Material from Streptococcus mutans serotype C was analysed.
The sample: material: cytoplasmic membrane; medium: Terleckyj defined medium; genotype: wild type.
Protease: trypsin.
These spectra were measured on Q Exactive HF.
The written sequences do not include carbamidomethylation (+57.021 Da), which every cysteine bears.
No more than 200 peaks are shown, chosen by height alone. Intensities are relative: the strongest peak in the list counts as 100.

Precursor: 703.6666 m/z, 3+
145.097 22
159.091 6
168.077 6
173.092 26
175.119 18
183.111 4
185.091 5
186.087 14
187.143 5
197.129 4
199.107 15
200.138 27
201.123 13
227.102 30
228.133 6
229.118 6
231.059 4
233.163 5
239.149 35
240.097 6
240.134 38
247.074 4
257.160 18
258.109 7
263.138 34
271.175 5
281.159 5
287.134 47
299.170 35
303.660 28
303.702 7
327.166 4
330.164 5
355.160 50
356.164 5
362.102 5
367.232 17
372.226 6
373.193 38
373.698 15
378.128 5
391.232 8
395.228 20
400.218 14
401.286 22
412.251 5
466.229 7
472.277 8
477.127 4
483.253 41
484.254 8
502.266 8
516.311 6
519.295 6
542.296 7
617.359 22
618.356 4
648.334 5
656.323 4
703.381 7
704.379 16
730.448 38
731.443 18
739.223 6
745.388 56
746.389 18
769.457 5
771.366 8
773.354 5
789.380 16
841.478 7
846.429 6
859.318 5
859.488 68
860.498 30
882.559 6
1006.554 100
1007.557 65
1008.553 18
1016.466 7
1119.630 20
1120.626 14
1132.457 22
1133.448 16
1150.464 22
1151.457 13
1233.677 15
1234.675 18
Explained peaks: y2 263.138, y3 391.232, y4 519.295, y5 648.334, y6 745.388, y6^2+ 373.193, y7 846.429, b2 186.087, b3 299.170, b4 412.251, b7 789.380, b10 1150.464, y4-NH3 502.266, b2-H2O 168.077, b3-H2O 281.159, b4-NH3 395.228, b5-NH3 542.296, b7-H2O 771.366, b10-H2O 1132.457, a3 271.175, int DLT 330.164, int PEQ 355.160, int DDM 362.102, int FDD 378.128, int DDMD 477.127, int PEQK 483.253, int PEQ isotope 356.164, y6^2+ isotope 373.698, int PEQK isotope 484.254, y6 isotope 746.389
Possible sequences:
* QGLLFDDMDDLTPEQKPF - confident, 99%
PTMs: none
Chemical formula: C94H141N21O32S
Calculated mass: 2107.9772 Da
Error: +0.4 ppm
Share of listed intensity explained: 33%
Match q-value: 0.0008